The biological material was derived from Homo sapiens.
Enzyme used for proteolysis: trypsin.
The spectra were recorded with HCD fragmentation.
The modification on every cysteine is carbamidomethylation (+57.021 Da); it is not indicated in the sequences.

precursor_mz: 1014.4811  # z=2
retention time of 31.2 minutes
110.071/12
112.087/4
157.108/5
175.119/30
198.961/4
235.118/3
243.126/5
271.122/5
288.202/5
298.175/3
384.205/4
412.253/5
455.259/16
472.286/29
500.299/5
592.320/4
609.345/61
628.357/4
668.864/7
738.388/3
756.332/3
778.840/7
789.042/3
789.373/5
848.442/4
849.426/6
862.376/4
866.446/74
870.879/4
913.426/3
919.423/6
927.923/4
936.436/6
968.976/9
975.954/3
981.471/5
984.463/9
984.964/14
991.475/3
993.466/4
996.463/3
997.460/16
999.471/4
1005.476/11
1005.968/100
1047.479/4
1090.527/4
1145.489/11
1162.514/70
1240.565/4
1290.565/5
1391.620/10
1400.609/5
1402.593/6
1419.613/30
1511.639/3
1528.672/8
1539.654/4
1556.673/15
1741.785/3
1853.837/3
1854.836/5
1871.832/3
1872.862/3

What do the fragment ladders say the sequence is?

Taking the precursor at m/z 1014.4811 with its charge of 2+, we get a neutral mass of 2026.948 Da.

Starting from water plus a proton (19.018), the y series reads from the C-terminus:
y1 175.119: +156.101 = R
y2 288.202: +113.083 = L/I
y4 472.286: +184.084 = a mass that would fit P + S
y5 609.345: +137.059 = H
y6 738.388: +129.043 = E
y7 866.446: +128.058 = Q
y8 981.471: +115.025 = D
y10 1240.565: +259.094 = a mass that would fit C(+57.02) + V, or M + Q
y11 1400.609: +160.044 = C(+57.02)
From the last y ion to the intact peptide (MH+): 627.35 = an open gap

b ions in order from the N-terminus, measured from a proton (1.007):
b ion 500.299: +499.292 = an open gap
b ion 628.357: +128.058 = Q
b ion 919.423: +291.066 = a mass that would fit C(+57.02) + M
b ion 1047.479: +128.056 = Q
b ion 1162.514: +115.035 = D
b ion 1290.565: +128.051 = Q
b ion 1419.613: +129.048 = E
b ion 1556.673: +137.060 = H
b ion 1853.837: +297.164 = an open gap
From: last b ion; to: whole peptide (MH+ - H2O); difference: 156.11 = R

b 919.423 plus y 1240.565 differs from the neutral mass plus two protons by 131.03 = M

These singly charged ions give only part of the sequence: <gap 499.292>QCMQDQEH<gap 184.084>LR. Mass does not tell L from I, so L stands for either.

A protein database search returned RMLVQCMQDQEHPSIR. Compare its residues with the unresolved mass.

499.292: RMLV, 499.294 by calculation
184.084: PS, 184.085 by calculation
Whole peptide: calculated 2026.950 Da, measured 2026.948.

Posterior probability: 99%
Peak labels: y1 (175.119), y2 (288.202), y4 (472.286), y5 (609.345), y6 (738.388), y7 (866.446), y8 (981.471), y10 (1240.565), y11 (1400.609), y15^2+ (936.436), b4 (500.299), b5 (628.357), b7 (919.423), b8 (1047.479), b9 (1162.514), b10 (1290.565), b11 (1419.613), b12 (1556.673), b12^2+ (778.840), b14^2+ (870.879), b15 (1853.837), y1-18 (157.108), y4-17 (455.259), y5-17 (592.320), y7-18 (848.442), y7-17 (849.426), y12-17 (1511.639), y15-17 (1854.836), y15-17^2+ (927.923), b2-17 (271.122), b3-17 (384.205), b9-17 (1145.489), b11-17 (1402.593), b12-17 (1539.654), a11 (1391.620), a12 (1528.672), p-18^2+ (1005.476), p-17^2+ (1005.968), int(HP) (235.118), int(PSI) (298.175), H immonium (110.071), R-17 immonium (112.087)